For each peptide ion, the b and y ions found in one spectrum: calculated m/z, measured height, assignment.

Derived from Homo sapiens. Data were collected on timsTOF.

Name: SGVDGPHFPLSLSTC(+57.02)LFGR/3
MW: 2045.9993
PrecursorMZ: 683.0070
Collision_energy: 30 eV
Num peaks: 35
244.129 34 b3+
326.665 66 y5++
359.156 12 b4+
379.209 10 y3+
416.178 26 b5+
420.705 41 y7++
477.247 32 y8++
492.293 62 y4+
504.251 39 b10++
520.763 34 y9++
547.767 64 b11++
577.305 42 y10++
604.309 44 b12++
647.825 48 b13++
650.289 24 b7+
652.324 56 y5+
698.349 56 b14++
699.366 44 y12++
753.371 100 y6+
767.895 31 y13++
797.358 27 b8+
840.403 40 y7+
844.932 27 y15++
894.410 26 b9+
902.446 24 y16++
908.440 17 b17++
951.980 27 y17++
953.487 18 y8+
980.491 24 y18++
1007.495 55 b10+
1040.519 20 y9+
1094.526 40 b11+
1153.603 23 y10+
1207.611 42 b12+
1294.643 13 b13+

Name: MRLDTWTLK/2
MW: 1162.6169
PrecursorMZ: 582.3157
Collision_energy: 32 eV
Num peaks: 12
260.197 29 y2+
288.149 27 b2+
361.245 25 y3+
401.233 30 b3+
516.260 90 b4+
617.308 36 b5+
648.372 25 y5+
763.398 68 y6+
803.387 100 b6+
876.483 40 y7+
904.435 39 b7+
1017.519 33 b8+

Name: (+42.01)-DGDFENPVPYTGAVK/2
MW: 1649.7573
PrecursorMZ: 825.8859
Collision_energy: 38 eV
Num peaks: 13
215.066 46 b2+
330.093 25 b3+
374.240 42 y4+
475.287 36 y5+
477.162 30 b4+
606.204 100 b5+
720.247 49 b6+
735.404 35 y7+
817.300 27 b7+
834.472 20 y8+
931.525 65 y9+
1045.568 28 y10+
1174.610 30 y11+

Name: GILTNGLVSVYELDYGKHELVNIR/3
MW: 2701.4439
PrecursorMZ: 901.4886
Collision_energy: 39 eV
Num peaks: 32
284.197 29 b3+
385.245 34 b4+
402.246 26 y3+
440.754 37 y7++
499.287 29 b5+
501.314 20 y4+
556.309 22 b6+
614.398 10 y5+
614.844 22 y10++
669.393 17 b7+
672.357 30 y11++
728.899 16 y12++
743.441 19 y6+
768.461 15 b8+
793.420 35 y13++
855.493 20 b9+
874.952 31 y14++
880.500 17 y7+
924.486 18 y15++
954.562 11 b10+
968.002 54 y16++
1017.536 21 y17++
1074.078 14 y18++
1102.589 100 y19++
1151.110 17 b21++
1159.611 70 y20++
1210.134 51 y21++
1228.680 29 y10+
1264.673 26 b23++
1266.677 35 y22++
1343.707 20 y11+
1474.779 15 b14+

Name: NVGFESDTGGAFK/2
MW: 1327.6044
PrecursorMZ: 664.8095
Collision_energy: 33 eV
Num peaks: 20
214.119 17 b2+
271.140 11 b3+
294.181 7 y2+
365.218 16 y3+
418.208 25 b4+
422.240 4 y4+
479.261 19 y5+
547.251 11 b5+
580.309 52 y6+
634.283 18 b6+
695.336 32 y7+
749.310 10 b7+
782.368 39 y8+
850.358 7 b8+
911.411 47 y9+
1035.438 9 b11+
1058.479 21 y10+
1115.500 100 y11+
1182.506 7 b12+
1214.569 5 y12+